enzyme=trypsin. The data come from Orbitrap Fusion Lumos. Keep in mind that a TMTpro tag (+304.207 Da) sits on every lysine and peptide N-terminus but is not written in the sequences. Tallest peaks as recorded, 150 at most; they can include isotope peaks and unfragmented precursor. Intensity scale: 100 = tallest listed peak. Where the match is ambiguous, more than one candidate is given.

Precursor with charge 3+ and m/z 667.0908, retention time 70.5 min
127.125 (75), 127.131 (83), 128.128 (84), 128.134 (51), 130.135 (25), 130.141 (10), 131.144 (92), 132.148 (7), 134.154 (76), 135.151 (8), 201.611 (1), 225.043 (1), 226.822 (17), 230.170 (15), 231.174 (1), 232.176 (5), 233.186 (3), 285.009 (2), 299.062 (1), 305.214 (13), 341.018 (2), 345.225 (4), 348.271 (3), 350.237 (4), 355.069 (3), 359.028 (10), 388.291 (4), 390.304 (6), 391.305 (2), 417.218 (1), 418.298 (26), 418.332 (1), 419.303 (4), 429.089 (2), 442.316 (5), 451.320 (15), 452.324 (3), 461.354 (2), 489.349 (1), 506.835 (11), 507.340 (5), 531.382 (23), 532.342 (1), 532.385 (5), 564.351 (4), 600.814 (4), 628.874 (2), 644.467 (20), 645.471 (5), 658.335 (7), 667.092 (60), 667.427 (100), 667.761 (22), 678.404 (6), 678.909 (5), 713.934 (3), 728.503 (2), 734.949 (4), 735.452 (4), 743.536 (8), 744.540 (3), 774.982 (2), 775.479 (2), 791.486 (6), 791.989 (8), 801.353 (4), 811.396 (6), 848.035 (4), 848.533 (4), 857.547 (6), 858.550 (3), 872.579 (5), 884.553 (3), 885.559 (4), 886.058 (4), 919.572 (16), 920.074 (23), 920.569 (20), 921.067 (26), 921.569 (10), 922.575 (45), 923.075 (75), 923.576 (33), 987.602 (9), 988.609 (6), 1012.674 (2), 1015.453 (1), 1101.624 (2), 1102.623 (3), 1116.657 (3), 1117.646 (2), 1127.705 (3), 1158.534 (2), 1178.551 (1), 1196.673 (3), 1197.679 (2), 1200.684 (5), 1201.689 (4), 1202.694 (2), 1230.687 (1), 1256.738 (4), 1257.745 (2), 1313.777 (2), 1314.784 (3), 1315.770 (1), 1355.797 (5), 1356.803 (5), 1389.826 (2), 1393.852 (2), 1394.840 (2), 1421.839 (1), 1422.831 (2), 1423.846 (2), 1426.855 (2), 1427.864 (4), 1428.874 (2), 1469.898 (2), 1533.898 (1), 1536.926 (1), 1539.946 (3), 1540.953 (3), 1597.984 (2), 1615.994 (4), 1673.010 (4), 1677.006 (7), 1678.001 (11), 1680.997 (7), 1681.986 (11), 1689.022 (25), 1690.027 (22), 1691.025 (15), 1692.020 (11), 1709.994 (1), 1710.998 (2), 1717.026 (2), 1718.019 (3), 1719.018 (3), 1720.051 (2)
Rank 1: LLIVEDEKK
Est. probability: 0.50
Runners-up: ILIVEDEKK (prob. 0.50)
The I/L forms fit the peaks equally well.
Explained peaks, taking the likeliest candidate: 127.125 -> tag reporter, 127.131 -> tag reporter, 128.128 -> tag reporter, 128.134 -> tag reporter, 130.135 -> tag reporter, 130.141 -> tag reporter, 131.144 -> tag reporter, 132.148 -> tag reporter, 134.154 -> tag reporter, 135.151 -> tag reporter, 305.214 -> cleaved tag, 390.304 -> a1, 391.305 -> a1 iso1, 418.298 -> b1, 419.303 -> b1 iso1, 442.316 -> y2^2+, 451.320 -> y1, 452.324 -> y1 iso1, 506.835 -> y3^2+, 507.340 -> y3^2+ iso1, 531.382 -> b2, 532.385 -> b2 iso1, 564.351 -> y4^2+, 628.874 -> y5^2+, 644.467 -> b3, 645.471 -> b3 iso1, 667.092 -> precursor^3+, 667.427 -> precursor^3+ iso1, 667.761 -> precursor^3+ iso2, 678.404 -> y6^2+, 678.909 -> y6^2+ iso1, 734.949 -> y7^2+, 735.452 -> y7^2+ iso1, 743.536 -> b4, 744.540 -> b4 iso1, 774.982 -> b8^2+, 775.479 -> b8^2+ iso1, 791.486 -> y8^2+, 791.989 -> y8^2+ iso1, 872.579 -> b5, 987.602 -> b6, 988.609 -> b6 iso1, 1012.674 -> y3, 1116.657 -> b7, 1127.705 -> y4, 1256.738 -> y5, 1257.745 -> y5 iso1, 1355.797 -> y6, 1356.803 -> y6 iso1